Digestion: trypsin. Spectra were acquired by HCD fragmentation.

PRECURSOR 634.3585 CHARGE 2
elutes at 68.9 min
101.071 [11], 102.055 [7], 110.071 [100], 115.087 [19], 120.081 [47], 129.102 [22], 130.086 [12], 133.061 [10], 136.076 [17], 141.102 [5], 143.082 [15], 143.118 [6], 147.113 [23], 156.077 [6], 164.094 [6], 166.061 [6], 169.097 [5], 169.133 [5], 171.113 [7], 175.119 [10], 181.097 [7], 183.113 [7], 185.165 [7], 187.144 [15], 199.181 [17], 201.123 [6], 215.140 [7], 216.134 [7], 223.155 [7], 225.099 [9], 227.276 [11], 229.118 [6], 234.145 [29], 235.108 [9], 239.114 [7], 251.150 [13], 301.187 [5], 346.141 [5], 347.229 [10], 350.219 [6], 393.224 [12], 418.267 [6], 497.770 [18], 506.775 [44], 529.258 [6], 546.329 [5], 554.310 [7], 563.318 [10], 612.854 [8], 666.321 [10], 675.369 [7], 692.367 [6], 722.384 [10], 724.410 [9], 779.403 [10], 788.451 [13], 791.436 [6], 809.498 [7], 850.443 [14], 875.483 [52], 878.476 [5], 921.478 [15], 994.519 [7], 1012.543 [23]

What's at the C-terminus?
K (lysine).

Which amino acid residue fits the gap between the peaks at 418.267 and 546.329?
With a residue mass of 128.059, glutamine (Q) matches the gap of 128.062.

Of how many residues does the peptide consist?
11 residues.

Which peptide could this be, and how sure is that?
{"[Carbamyl]-VLHSLEQALSK": "high"}

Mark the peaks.
y1 at 147.11 | y2 at 234.15 | y3 at 347.23 | y4 at 418.27 | y5 at 546.33 | y6 at 675.37 | y7 at 788.45 | y8 at 875.48 | y9 at 1012.54 | y9 2+ at 506.78 | y10 2+ at 563.32 | b1 at 143.08 | b3 at 393.22 | b6 at 722.38 | b7 at 850.44 | b8 at 921.48 | y1-H2O at 129.10 | y1-NH3 at 130.09 | y2-H2O at 216.13 | y9-H2O 2+ at 497.77 | y10-H2O 2+ at 554.31 | a1 at 115.09 | internal-SL-H2O at 183.11 | internal-SL at 201.12 | internal-LH-CO at 223.16 | internal-HS at 225.10 | internal-LH at 251.15 | immonium Q at 101.07 | immonium E at 102.06 | immonium H at 110.07